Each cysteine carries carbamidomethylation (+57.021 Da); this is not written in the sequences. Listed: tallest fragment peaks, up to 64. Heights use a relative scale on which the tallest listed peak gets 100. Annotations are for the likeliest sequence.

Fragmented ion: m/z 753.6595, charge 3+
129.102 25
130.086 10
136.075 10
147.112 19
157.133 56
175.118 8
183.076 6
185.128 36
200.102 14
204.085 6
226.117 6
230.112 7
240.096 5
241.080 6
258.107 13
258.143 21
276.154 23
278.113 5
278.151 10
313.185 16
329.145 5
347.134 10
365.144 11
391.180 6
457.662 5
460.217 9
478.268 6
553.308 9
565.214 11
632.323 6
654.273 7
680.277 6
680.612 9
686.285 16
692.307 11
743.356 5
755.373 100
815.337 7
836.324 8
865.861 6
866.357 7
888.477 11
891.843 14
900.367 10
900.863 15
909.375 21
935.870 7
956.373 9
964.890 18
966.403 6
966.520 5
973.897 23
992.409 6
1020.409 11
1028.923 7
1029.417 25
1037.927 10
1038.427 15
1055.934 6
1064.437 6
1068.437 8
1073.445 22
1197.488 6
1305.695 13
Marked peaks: [(157.133, "a2"), (185.128, "b2"), (129.102, "y1-H2O"), (1029.417, "y17-NH3^2"), (973.897, "y16^2"), (276.154, "y2"), (1073.445, "y18^2"), (909.375, "y15^2"), (258.143, "y2-H2O"), (147.112, "y1"), (964.890, "y16-H2O^2"), (313.185, "b3"), (1038.427, "y17^2+i"), (900.863, "y15-NH3^2"), (200.102, "internal AQ"), (258.107, "internal QE"), (692.307, "y11^2"), (888.477, "y7"), (130.086, "y1-NH3"), (900.367, "y15-H2O^2"), (1037.927, "y17^2"), (866.357, "y14^2+i"), (1028.923, "y17-H2O^2"), (230.112, "internal QE-CO"), (815.337, "y13^2"), (992.409, "b17^2"), (1064.437, "y18-H2O^2"), (865.861, "y14^2"), (391.180, "y3"), (632.323, "y5"), (743.356, "y6-NH3"), (240.096, "internal QE-H2O"), (329.145, "internal AQE")]
Candidate sequences:
* LAQESTMDVENDKQQLDEK with a calcium ion in place of two protons (+37.947 Da) (unlocalised) 90%
From protein: Myosin-1 (Myh1, Q5SX40)
Residues: 1068-1086

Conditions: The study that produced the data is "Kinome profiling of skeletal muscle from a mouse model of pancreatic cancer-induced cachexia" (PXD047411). The sample was sourced from Mus musculus. Conditions of this sample: strain: C57BL/6J; material: quadriceps muscle; extract: multiplexed kinase inhibitor bead enrichment. The proteins underwent trypsin digestion. Acquisition details: instrument Q Exactive HF, fragmentation HCD.